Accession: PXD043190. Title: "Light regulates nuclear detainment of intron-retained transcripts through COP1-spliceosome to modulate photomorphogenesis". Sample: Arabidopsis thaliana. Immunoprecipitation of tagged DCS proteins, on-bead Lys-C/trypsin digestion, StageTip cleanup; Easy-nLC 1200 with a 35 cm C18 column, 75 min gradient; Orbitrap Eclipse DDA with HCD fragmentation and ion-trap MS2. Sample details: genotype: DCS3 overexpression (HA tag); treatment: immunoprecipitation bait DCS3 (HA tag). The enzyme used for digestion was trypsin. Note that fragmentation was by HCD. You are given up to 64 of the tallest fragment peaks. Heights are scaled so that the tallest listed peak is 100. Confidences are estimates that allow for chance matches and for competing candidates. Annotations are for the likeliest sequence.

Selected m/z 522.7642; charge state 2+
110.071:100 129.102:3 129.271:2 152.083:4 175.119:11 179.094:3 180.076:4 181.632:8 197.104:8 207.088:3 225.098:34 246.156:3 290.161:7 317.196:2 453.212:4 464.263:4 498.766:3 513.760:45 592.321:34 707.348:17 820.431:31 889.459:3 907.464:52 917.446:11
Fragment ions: 175.119 y(1); 246.156 y(2); 317.196 y(3); 464.263 y(4); 592.321 y(6); 707.348 y(7); 820.431 y(8); 907.464 y(9); 225.098 b(2); 453.212 b(4); 889.459 y(9)-H2O; 207.088 b(2)-H2O; 197.104 a(2); 513.760 prec-H2O^2+; 110.071 imm(H)
Possible peptides:
  HSLDGAFAAR - 99%
Mods: none | Precursor mass error: -1.0 ppm